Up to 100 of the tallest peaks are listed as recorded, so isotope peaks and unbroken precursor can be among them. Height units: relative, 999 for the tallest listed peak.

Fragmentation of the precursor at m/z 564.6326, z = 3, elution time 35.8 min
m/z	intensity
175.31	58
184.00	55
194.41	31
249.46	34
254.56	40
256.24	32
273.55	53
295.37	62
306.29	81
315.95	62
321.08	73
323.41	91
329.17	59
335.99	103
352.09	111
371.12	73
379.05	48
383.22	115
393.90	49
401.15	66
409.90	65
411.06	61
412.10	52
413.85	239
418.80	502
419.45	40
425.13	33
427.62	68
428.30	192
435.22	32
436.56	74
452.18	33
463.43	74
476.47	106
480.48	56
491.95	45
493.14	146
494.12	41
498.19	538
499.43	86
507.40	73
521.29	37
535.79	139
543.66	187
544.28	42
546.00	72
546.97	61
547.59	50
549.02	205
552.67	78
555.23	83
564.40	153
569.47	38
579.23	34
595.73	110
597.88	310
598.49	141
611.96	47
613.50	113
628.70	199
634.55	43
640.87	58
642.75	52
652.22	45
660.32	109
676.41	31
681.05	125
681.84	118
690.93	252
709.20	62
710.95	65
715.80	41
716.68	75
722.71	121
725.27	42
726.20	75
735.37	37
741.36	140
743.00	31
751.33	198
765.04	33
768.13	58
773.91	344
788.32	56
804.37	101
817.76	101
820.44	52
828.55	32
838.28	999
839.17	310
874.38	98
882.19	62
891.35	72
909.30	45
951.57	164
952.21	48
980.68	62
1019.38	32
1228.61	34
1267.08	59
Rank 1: RPEDDKISVMNFIK (99%)
Mods: none | Molecular formula: C74H122N20O23S | Matched intensity: 34% | Bonds covered: 8 of 13 | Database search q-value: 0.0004 | Source protein: Iron-regulated ABC transporter ATPase subunit SufC (C8U37_1126, A0A2T5IIU6) | Species: Trichococcus patagoniensis | Precursor neutral mass: 1690.876 Da
Identified fragments:
mz,ion
838.28,y7
498.19,b4
418.80,b7-H2O++
597.88,y10++
839.17,y7 iso1
751.33,y6
951.57,y8
741.36,b6
383.22,b3
613.50,b5
476.47,y8++
652.22,y5
521.29,y4

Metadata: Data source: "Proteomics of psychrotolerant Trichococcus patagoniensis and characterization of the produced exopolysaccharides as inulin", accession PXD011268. Biological source: Trichococcus patagoniensis. Experimental condition: strain: DSM 18806T; material: cells; treatment: growth at 30 °C; extract: French press lysate, in-gel tryptic digest; fraction: gel slice c. Protein cleavage by trypsin. MS2 spectra: CID, acquired on LTQ Orbitrap. Fragments were measured at unit resolution, so match them within 0.5 m/z.